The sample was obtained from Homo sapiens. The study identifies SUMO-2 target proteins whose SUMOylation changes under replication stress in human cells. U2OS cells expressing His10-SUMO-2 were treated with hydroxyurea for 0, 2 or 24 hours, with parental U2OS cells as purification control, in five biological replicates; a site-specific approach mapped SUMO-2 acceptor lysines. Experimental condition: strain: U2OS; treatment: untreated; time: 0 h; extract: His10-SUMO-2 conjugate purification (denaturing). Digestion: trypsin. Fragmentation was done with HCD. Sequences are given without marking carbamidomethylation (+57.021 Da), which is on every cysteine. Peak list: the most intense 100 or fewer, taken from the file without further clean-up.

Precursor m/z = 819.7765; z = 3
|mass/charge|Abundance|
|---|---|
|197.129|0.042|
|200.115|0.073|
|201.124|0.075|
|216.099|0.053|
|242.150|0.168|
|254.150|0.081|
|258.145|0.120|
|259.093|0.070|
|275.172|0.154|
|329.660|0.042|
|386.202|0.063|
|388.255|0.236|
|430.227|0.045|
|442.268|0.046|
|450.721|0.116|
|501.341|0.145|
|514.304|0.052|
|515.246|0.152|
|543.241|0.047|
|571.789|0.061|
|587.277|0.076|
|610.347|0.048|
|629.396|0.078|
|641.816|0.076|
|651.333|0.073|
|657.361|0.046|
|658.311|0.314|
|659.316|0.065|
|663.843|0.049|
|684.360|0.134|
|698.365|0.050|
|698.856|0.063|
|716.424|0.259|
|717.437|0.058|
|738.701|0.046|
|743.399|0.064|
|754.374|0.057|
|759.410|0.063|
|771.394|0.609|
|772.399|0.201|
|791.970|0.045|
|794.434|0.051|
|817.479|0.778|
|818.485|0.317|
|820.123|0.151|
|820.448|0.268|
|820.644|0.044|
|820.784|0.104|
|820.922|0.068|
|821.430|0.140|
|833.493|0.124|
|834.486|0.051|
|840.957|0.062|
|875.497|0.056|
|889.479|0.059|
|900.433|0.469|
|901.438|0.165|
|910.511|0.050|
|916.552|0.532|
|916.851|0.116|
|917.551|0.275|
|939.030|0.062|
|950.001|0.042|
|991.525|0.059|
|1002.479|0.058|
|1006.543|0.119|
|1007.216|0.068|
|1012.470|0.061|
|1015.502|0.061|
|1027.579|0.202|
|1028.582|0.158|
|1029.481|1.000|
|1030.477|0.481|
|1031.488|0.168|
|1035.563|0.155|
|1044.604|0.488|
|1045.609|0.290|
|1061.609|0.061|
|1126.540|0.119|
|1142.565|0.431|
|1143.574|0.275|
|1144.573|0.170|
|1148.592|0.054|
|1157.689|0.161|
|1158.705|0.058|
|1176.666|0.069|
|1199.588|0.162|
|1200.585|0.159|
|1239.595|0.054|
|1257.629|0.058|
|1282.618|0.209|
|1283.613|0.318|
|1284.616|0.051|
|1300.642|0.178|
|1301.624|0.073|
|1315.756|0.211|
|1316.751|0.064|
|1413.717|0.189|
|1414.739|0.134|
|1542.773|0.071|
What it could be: {"[Carbamyl]-RCLNALEELGTLQVTSQILQK": 0.99}
PTMs: carbamylation on the N-terminus | Calculated monoisotopic mass: 2456.3057 Da | Error: +0.8 ppm | Explained intensity: 76% | Backbone bonds with an ion: 17 of 20 | Protein: Hepatoma-derived growth factor-related protein 2 (HDGFL2, Q7Z4V5) | Organism: Homo sapiens | Measured neutral mass: 2456.308 Da | Residues the ladder does not order: C2-N4, Q20-K21
Peak assignments: 200.115 b1+, 201.124 internal VT, 216.099 internal SQ, 242.150 internal LQ, 258.145 y2-NH3+, 259.093 internal EE, 275.172 y2+, 329.660 b5++, 386.202 b6++, 388.255 y3+, 442.268 internal TLQV, 450.721 b7++, 501.341 y4+, 515.246 b8++, 571.789 b9++, 587.277 b4+, 629.396 y5+, 641.816 b11-H2O++, 658.311 b5+, 659.316 b5+ isotope, 698.365 b12-H2O++, 698.856 b12-NH3++, 716.424 y6+, 743.399 a6+, 754.374 b6-NH3+, 771.394 b6+, 772.399 b6+ isotope, 817.479 y7+, 818.485 y7+ isotope, 900.433 b7+, 901.438 b7+ isotope, 916.552 y8+, 917.551 y8+ isotope, 1012.470 b8-NH3+, 1027.579 y9-NH3+, 1028.582 y9-NH3+ isotope, 1029.481 b8+, 1030.477 b8+ isotope, 1031.488 b8+ 2nd isotope, 1044.604 y9+, 1045.609 y9+ isotope, 1142.565 b9+, 1143.574 b9+ isotope, 1144.573 b9+ 2nd isotope, 1157.689 y10+, 1199.588 b10+, 1200.585 b10+ isotope, 1282.618 b11-H2O+, 1283.613 b11-NH3+, 1284.616 b11-NH3+ isotope, 1300.642 b11+, 1315.756 y12+, 1316.751 y12+ isotope, 1413.717 b12+